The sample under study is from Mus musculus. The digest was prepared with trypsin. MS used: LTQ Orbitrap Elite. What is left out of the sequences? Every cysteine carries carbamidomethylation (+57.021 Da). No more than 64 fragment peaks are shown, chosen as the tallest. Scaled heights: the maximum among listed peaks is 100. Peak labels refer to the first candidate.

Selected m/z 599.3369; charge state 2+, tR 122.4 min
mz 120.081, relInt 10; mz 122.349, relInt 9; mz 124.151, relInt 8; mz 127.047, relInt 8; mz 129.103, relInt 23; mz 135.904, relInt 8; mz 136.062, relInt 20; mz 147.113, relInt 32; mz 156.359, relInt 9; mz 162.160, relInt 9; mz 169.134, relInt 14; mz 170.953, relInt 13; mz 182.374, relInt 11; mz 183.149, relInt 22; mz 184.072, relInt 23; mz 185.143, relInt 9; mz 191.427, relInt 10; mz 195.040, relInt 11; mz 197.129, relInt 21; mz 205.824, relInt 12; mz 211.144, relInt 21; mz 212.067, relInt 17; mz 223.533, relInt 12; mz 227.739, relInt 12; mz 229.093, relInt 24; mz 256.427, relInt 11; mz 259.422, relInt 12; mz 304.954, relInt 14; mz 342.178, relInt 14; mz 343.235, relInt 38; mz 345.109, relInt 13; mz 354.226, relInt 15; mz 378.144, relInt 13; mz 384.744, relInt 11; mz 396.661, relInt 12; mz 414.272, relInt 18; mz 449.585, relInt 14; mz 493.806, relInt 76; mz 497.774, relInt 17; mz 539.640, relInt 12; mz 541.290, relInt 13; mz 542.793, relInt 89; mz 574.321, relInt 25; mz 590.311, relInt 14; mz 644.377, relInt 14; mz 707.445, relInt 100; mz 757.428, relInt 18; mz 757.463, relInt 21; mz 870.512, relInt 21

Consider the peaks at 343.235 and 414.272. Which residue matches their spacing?
Observed 71.037, residue mass 71.037, matched to alanine (A).

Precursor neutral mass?
Multiplying (m/z − 1.00728) by 2 gives a neutral mass of 1196.659 Da.

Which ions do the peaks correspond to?
y1+ at 147.113, y3+ at 343.235, y4+ at 414.272, y7+ at 707.445, y7++ at 354.226, y10++ at 542.793, b2+ at 211.144, y1-H2O+ at 129.103, y10-H3PO4++ at 493.806, b8-H3PO4+ at 757.463, a2+ at 183.149, internal PV-CO at 169.134, internal PV at 197.129, internal PVT[Phospho] at 378.144

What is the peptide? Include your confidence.
  IPVT[Phospho]PPVAPVK, 99%

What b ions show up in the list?
b2.